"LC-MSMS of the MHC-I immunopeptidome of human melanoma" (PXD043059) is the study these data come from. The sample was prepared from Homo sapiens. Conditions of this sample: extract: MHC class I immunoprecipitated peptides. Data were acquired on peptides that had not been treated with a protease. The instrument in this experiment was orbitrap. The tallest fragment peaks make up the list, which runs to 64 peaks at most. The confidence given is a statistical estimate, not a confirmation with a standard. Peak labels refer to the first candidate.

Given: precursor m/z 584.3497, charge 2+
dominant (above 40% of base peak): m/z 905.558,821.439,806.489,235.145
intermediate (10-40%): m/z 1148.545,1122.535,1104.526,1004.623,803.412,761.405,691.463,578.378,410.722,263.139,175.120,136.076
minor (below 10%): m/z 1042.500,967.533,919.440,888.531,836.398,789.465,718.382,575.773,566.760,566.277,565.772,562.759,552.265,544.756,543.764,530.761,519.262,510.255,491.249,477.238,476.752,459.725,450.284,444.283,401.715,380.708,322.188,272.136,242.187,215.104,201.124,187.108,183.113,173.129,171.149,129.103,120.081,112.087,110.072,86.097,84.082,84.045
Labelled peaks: {"y1 +R": 175.120, "y2 +F": 322.188, "y3 +K": 450.284, "y4 +K": 578.378, "y5 +L": 691.463, "y6 +D": 806.489, "y7 +V": 905.558, "y8 +V": 1004.623, "b2 +YV": 263.139, "b4 +VD": 477.238, "y6-NH3": 789.465, "y7-NH3": 888.531, "a2": 235.145, "internal-VD-CO": 187.108, "internal-VD": 215.104, "internal-LK": 242.187, "Imm-K-NH3": 84.082, "Imm-L/I": 86.097, "Imm-R-NH3": 112.087, "Imm-F": 120.081, "Imm-Y": 136.076}
Rank 1: YVVDLKKFR - very strong
Monoisotopic mass: 1166.6812 Da | Precursor error: +3.1 ppm | Bond coverage: 8 of 8 | Measured neutral mass: 1166.685 Da